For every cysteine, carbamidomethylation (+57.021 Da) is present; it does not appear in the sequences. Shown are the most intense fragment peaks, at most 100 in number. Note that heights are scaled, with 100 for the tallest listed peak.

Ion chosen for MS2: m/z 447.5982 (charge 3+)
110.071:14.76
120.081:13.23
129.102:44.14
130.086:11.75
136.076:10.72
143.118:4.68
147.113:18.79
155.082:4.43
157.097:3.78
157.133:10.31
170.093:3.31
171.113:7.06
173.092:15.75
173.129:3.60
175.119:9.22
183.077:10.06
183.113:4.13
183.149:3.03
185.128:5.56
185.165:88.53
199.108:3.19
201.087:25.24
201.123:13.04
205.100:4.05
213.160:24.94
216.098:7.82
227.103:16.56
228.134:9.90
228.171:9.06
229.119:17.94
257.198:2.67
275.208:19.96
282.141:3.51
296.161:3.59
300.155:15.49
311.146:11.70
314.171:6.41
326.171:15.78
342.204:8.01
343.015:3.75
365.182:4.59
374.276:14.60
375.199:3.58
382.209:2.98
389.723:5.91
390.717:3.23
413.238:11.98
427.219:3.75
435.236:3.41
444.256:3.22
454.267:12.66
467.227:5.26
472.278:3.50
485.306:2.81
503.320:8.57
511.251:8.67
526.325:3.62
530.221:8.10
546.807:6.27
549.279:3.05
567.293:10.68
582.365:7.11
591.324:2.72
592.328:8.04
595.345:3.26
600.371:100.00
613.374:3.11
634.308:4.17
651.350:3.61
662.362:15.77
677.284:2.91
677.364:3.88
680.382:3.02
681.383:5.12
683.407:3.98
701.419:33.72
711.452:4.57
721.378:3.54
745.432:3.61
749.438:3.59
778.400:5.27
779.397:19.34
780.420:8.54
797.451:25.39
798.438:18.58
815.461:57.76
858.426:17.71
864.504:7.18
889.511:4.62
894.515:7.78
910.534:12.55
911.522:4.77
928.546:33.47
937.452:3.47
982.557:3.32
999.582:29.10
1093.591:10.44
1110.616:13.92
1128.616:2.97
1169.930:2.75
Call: LVEALNTPEVKK
How sure: confident
Mods: none
Elemental formula: C60H105N15O19
Theoretical neutral mass: 1339.7711 Da
Error: +1.2 ppm
Intensity explained: 71%
Explained peaks: 129.102: y1-H2O, 130.086: y1-NH3, 147.113: y1, 157.133: int. AL-CO, 171.113: int. TP-CO, 173.092: int. EA-CO, 183.077: int. EA-H2O, 185.128: int. AL, 185.165: a2, 199.108: int. TP, 201.087: int. EA, 201.123: int. VE-CO, 213.160: b2, 216.098: int. NT, 227.103: int. PE, 228.134: int. LN, 228.171: int. VK, 229.119: int. VE, 257.198: y2-H2O, 275.208: y2, 296.161: int. EAL-H2O, 300.155: int. VEA, 314.171: int. EAL, 326.171: int. PEV, 342.204: b3, 374.276: y3, 413.238: b4, 427.219: int. TPEV, 454.267: int. PEVK, 485.306: y4-H2O, 503.320: y4, 526.325: b5, 582.365: y5-H2O, 600.371: y5, 683.407: y6-H2O, 701.419: y6, 797.451: y7-H2O, 798.438: y7-NH3, 815.461: y7, 910.534: y8-H2O, 911.522: y8-NH3, 928.546: y8, 982.557: y9-NH3, 999.582: y9, 1110.616: y10-H2O, 1128.616: y10

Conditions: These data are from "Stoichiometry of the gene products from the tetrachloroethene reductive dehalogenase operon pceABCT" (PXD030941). Digestion of the proteins employed trypsin. Mass spectrometer used: Orbitrap Exploris 480.